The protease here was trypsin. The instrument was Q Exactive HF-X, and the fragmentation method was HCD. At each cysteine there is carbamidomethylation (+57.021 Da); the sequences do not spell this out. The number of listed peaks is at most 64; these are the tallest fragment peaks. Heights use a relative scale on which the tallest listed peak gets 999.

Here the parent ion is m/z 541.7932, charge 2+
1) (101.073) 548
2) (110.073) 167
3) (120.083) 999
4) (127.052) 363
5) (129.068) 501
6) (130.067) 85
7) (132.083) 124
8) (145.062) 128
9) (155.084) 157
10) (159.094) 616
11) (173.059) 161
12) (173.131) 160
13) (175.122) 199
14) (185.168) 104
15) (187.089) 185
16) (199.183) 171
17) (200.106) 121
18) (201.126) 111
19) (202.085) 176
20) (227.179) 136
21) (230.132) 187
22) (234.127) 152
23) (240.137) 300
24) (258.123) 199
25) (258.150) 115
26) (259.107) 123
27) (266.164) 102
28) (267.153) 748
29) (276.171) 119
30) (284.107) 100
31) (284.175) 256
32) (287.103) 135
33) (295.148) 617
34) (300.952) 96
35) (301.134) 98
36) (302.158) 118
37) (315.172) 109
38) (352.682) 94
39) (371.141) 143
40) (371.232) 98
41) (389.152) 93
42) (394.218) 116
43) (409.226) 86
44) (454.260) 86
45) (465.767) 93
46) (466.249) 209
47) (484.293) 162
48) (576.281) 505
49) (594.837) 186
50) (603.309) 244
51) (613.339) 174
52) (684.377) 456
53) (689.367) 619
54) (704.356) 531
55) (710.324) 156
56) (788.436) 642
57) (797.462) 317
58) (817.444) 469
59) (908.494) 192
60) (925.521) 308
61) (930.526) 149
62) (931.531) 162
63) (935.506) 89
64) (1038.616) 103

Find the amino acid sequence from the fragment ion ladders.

Since the precursor at m/z 541.7932 has charge 2+, its neutral mass is 1081.572 Da.

y series, C-terminal end first, starting from the mass of water plus a proton (19.018):
y1 175.122: +156.104 = R
y2 276.171: +101.049 = T
y 576.281: +300.110 = a mass that would fit H + Y, or N + W
y 689.367: +113.086 = L/I
y 788.436: +99.069 = V
y 935.506: +147.070 = F
MH+ minus the last y ion: 147.07 = F

b ladder, starting at 1.007 for a proton, read from the N-terminus:
b2 295.148: +294.141 = possibly F + F
b3 394.218: +99.070 = V

Partial sequence: FFVL[300.110]TR. Mass does not tell L from I, so L stands for either.

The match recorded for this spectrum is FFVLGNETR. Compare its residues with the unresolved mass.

300.110 Da is GNE, whose residues add up to 300.107.
The peptide's calculated mass is 1081.556 Da.

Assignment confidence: 0.99
Fragment annotation:
| m/z | ion |
|---|---|
| 120.083 | imm(F) |
| 175.122 | y1 |
| 267.153 | a2 |
| 276.171 | y2 |
| 295.148 | b2 |
| 394.218 | b3 |
| 576.281 | y5 |
| 689.367 | y6 |
| 788.436 | y7 |
| 935.506 | y8 |
Looks chimeric with: GAAWNSIQIAESLHK/3 at m/z 542.29, with b2 129.068, b3 200.106, y2 284.175, y4 484.293, y5 613.339, y6 684.377, y7 797.462, y8 925.521